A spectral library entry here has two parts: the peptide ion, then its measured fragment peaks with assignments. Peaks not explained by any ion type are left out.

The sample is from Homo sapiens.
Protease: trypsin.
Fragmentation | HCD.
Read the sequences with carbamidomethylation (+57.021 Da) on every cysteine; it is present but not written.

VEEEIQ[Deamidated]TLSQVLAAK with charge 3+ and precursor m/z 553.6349
101.0716 85 imm. Q
102.0556 337 imm. E
129.1027 105 y1-18
130.0866 91 y1-17
147.1133 204 y1
185.1278 115 internal LA
187.1447 177 internal TL-28
201.1238 440 a2
213.0865 83 internal Q[Deamidated]T-18
213.1597 62 internal VL
215.1390 121 internal TL
216.0982 186 internal SQ
218.1504 206 y2
229.1187 420 b2
231.0974 53 internal Q[Deamidated]T
241.0818 126 internal EE-18
243.1342 118 internal EI
259.0923 214 internal EE
289.1875 390 y3
315.1666 132 internal SQV
354.1661 97 internal EEI-18
358.1627 83 b3
358.7197 69 y7(2+)
370.1242 68 internal EEE-18
372.1764 90 internal EEI
388.1368 170 internal EEE
402.2723 358 y4
487.2048 250 b4
501.3412 337 y5
572.2949 81 a5
600.2902 161 b5
612.3716 131 y6-17
629.3994 225 y6
716.4312 999 y7
729.3334 95 b6
812.3694 203 b7-18
829.5186 149 y8
830.3740 80 b7
930.5624 151 y9
1041.5881 69 y10-18
Confidence: 0.99

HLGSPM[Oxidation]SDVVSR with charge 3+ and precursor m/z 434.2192
110.0724 208 imm. H
158.0934 30 y1-17
175.1202 167 y1
185.0569 27 internal SD-18
187.1090 56 internal VS
203.0679 48 internal SD
223.1568 139 a2
237.6284 114 b5-18(2+)
245.0977 31 internal PM[Oxidation]
245.1262 98 y2-17
246.6337 370 b5(2+)
251.1520 273 b2
262.1530 266 y2
284.1262 36 internal SDV-18
290.1649 40 b3-18
302.1371 63 internal SDV
308.1738 47 b3
311.1463 61 b6-18(2+)
320.1520 192 b6(2+)
322.6707 40 y6-18(2+)
343.2110 35 y3-18
344.1924 57 y3-17
361.2220 736 y3
377.1958 374 b4-18
395.2067 999 b4
412.1774 73 b8-18(2+)
412.8859 141 precursor-64(3+)
421.7260 71 y8-64(2+)
444.7166 65 y8-18(2+)
447.1582 35 internal PM[Oxidation]SD
453.7274 36 y8(2+)
460.2912 740 y4
474.2497 43 b5-18
492.2607 65 b5
575.3185 394 y5
639.2971 130 b6
644.3393 105 y6-18
662.3517 926 y6
745.3885 53 y7-64
777.3602 37 b8-64
809.3864 36 y7
841.3568 87 b8
Confidence: 0.99